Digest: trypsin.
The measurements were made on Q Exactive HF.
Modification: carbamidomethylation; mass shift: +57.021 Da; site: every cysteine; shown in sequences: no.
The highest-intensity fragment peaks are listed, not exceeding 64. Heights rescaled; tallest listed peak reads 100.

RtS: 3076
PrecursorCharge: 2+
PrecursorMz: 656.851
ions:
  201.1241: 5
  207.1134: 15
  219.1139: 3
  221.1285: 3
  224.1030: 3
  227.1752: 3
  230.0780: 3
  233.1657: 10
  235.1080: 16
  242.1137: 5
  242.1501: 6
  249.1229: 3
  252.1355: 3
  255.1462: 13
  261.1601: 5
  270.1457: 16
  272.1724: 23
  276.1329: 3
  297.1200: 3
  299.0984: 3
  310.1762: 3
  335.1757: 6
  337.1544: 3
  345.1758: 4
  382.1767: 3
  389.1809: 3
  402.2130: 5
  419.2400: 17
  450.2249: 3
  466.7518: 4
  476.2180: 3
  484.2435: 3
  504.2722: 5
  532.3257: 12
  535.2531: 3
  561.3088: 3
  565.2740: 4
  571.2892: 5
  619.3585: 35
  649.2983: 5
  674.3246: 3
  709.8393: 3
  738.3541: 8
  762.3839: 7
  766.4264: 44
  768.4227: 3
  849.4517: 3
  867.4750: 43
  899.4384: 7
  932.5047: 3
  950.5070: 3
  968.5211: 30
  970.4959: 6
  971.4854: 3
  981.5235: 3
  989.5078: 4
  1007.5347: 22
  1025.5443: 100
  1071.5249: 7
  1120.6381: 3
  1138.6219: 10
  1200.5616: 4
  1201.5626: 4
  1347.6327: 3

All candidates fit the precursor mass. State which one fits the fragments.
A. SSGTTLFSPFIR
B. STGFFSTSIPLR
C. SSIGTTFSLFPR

Option C. Per candidate, the matched b and y ions number 4 for A, 0 for B and 10 for C.

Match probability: 99%
Peak identities: y9 at 1025.54, y6 at 766.43, y7 at 867.48, y5 at 619.36, y8 at 968.52, y2 at 272.17, y9-H2O at 1007.53, y3 at 419.24, b3-H2O at 270.15, y2-NH3 at 255.15, y4 at 532.33, y10 at 1138.62, int LF-CO at 233.17, int SI at 201.12, y9-H2O++ at 504.27, y3-NH3 at 402.21, int LF at 261.16, b4 at 345.18, int TF at 249.12, int TF-CO at 221.13, y10-NH3++ at 561.31, y8-H2O at 950.51
Apparently also in the isolation window: YAFLGAFETAHLNAEGMK (3+, m/z 657.32): b2 at 235.11, y3 at 335.18, b3 at 382.18, y5 at 535.25, y6 at 649.30, y7 at 762.38, y8 at 899.44, y10 at 1071.52, y12 at 1347.63